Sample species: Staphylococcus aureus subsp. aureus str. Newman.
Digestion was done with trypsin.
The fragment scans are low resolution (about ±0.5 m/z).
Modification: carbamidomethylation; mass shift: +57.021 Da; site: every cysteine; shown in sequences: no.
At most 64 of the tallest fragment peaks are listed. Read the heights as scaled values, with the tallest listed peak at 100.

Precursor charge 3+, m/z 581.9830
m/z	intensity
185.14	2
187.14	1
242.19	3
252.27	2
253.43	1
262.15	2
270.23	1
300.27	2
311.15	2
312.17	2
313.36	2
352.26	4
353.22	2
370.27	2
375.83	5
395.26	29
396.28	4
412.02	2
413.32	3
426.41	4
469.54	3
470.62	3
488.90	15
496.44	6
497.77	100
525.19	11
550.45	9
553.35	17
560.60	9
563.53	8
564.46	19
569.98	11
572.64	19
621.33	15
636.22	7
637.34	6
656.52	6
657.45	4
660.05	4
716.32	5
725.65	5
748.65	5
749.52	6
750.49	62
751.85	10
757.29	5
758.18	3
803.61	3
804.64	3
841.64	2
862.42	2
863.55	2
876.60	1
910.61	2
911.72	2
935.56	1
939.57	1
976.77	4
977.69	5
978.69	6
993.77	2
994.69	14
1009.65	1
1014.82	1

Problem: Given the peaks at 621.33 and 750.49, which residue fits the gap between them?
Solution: Peak-to-peak difference 129.16; matches glutamate (E), residue mass 129.04.

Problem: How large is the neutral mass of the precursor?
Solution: It is 1742.927 Da, since (m/z − 1.00728) × 3 gives that value.

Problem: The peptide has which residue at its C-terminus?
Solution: That is lysine (K).

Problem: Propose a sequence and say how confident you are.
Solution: HAIDIAEPGDTVVLASK[Label:13C(6)15N(2)] - firm

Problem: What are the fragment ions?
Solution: 242.19: y2, 313.36: y3, 375.83: b7 2+, 426.41: y4, 488.90: y10-H2O 2+, 497.77: y10 2+, 525.19: y5, 550.45: b5, 553.35: y11-H2O 2+, 560.60: b11 2+, 621.33: b6, 660.05: b13 2+, 725.65: y7, 750.49: b7, 751.85: b15 2+, 994.69: y10

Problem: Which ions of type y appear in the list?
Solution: y2, y3, y4, y5, y7 and y10.